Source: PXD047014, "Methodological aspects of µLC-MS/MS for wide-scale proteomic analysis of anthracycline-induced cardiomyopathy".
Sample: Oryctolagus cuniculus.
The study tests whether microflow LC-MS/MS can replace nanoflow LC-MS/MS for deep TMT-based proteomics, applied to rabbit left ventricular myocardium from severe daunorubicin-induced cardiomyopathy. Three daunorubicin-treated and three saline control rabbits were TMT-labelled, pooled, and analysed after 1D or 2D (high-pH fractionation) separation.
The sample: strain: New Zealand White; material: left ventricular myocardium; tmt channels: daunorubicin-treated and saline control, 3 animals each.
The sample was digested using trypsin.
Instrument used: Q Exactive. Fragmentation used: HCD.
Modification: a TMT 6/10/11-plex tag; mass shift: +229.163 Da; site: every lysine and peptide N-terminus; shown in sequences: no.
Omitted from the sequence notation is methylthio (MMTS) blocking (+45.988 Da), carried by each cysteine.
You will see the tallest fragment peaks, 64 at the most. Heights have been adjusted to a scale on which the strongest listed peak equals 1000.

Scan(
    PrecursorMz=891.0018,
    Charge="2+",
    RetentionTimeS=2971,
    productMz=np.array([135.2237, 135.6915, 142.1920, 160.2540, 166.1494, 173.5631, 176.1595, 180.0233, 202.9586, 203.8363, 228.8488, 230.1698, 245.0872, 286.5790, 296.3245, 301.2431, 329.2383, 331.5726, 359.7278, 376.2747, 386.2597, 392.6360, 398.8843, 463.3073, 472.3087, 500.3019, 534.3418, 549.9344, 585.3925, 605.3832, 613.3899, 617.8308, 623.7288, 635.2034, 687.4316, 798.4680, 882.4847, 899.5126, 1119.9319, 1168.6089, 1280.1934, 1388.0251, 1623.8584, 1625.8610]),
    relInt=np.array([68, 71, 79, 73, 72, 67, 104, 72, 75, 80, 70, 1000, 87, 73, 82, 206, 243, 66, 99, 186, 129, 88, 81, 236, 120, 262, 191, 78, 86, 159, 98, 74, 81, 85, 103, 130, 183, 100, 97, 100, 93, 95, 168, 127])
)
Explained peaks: 230.1698 is intact tag; 301.2431 is a(1); 329.2383 is b(1); 376.2747 is y(1); 386.2597 is b(2); 463.3073 is y(2); 472.3087 is a(3); 500.3019 is b(3); 534.3418 is y(3); 585.3925 is a(4); 605.3832 is y(4); 613.3899 is b(4); 798.4680 is b(6); 882.4847 is y(6); 899.5126 is b(7); 1168.6089 is y(9)
Matches:
  VGNLGQTNYAASK: confident
Mods: only the fixed ones | Chemical formula: C72[13C]8H131N19[15N]2O24 | Calculated monoisotopic mass: 1779.9885 Da | Mass error: +0.3 ppm | Share of listed intensity explained: 59% | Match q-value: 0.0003 | Protein match: (3R)-3-hydroxyacyl-CoA dehydrogenase (HSD17B8, G1TLN2) | Residues: 159-171 | Measured neutral mass: 1779.989 Da